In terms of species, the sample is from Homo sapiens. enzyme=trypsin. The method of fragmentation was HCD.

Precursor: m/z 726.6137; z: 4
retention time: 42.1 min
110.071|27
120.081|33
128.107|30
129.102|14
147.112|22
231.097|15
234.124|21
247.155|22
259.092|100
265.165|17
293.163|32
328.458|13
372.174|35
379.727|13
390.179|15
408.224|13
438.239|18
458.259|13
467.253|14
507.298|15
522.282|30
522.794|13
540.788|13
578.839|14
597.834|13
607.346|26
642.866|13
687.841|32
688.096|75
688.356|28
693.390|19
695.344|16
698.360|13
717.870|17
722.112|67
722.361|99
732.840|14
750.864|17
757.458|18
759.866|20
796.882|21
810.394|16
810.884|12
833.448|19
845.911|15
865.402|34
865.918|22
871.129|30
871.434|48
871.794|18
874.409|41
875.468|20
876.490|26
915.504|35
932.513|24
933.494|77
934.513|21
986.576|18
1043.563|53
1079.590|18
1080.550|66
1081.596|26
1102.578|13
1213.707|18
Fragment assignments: y1 = 147.11, y3 = 408.22, y4 = 507.30, y8 = 915.50, y8^2 = 458.26, y10 = 1043.56, y10^2 = 522.28, y11^2 = 578.84, y12^2 = 607.35, y13^2 = 642.87, y14^2 = 693.39, b2 = 293.16, b12^2 = 695.34, b13^2 = 759.87, b14^2 = 810.39, b15^2 = 845.91, b16^2 = 874.41, b3-H2O = 390.18, b13-H2O^2 = 750.86, b16-H2O^2 = 865.40, a1 = 128.11, a2 = 265.17, prec-H2O^4 = 722.11, prec-NH3^4 = 722.36, H immonium = 110.07, F immonium = 120.08
Peptide call: (ac)-LHDFGYRGVSSQETAGIGASAHLVNFK
ID confidence: 90%
Mods: acetylation on the N-terminus
Molecular formula: C129H195N37O40
Cleavages seen: 11 of 26
Source protein: Nicotinamide phosphoribosyltransferase (NAMPT, P43490)
Residues: 190-216